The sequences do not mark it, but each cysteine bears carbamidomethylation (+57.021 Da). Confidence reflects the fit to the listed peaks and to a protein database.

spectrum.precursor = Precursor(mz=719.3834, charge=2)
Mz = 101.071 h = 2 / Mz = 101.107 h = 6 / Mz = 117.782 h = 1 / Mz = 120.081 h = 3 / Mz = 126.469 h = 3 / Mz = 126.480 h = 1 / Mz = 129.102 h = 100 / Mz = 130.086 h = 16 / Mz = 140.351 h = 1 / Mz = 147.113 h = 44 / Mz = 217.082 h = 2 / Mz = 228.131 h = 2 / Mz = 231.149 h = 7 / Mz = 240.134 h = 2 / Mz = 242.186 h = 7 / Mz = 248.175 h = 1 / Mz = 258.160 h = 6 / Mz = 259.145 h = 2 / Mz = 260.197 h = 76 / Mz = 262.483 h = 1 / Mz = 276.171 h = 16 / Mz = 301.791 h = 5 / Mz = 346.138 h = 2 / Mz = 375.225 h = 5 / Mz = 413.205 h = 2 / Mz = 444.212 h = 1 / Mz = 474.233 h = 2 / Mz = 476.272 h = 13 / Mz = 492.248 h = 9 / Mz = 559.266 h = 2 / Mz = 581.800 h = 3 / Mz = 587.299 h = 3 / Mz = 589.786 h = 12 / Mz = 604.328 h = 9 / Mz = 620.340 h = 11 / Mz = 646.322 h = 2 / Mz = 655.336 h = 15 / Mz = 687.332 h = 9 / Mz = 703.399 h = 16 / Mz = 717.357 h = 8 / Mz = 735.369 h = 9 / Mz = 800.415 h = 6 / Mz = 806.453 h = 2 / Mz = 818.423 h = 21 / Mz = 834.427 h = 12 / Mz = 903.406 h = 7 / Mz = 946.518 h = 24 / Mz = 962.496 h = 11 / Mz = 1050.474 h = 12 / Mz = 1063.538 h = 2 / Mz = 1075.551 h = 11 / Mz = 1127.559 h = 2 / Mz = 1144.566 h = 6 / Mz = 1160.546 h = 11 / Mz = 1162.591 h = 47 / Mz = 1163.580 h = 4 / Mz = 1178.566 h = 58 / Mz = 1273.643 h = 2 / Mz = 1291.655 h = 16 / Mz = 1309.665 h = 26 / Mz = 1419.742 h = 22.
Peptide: KFSEKDVQTDIK
Confidence: 0.99
Formula: C63H104N16O22; Monoisotopic mass: 1436.7511 Da; Error: +0.8 ppm; Cleavages seen: 11 of 11; Source protein: Endoplasmic reticulum chaperone BiP (SMACR_06157, A0A8S8ZYZ2); Residues: 113-124; Measured neutral mass: 1436.752 Da; Order taken from the database: none
Interpreted peaks: y1 (147.113), y2 (260.197), y3 (375.225), y4 (476.272), y5 (604.328), y6 (703.399), y7 (818.423), y8 (946.518), y9 (1075.551), y10 (1162.591), y10++ (581.800), y11 (1309.665), y11++ (655.336), b2 (276.171), b4 (492.248), b5 (620.340), b6 (735.369), b7 (834.427), b8 (962.496), b9 (1063.538), b10 (1178.566), b10++ (589.786), b11 (1291.655), b11++ (646.322), y1-H2O (129.102), y1-NH3 (130.086), y2-H2O (242.186), y5-NH3 (587.299), y7-H2O (800.415), b2-H2O (258.160), b2-NH3 (259.145), b4-H2O (474.233), b6-H2O (717.357), b10-H2O (1160.546), b11-H2O (1273.643), a1 (101.107), a2 (248.175), int. SE (217.082), int. DVQT (444.212), imm. Q (101.071), imm. F (120.081)

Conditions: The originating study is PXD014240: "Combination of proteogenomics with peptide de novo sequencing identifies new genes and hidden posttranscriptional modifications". Sampled organism(s): Sordaria macrospora. Sample conditions: strain: R19027 (wild type); genotype: wild type; genome: PRJNA391581; material: mycelium; time: 7 days; medium: BMM liquid medium; method: trypsin digestion, pH 8. The proteins were cleaved with trypsin.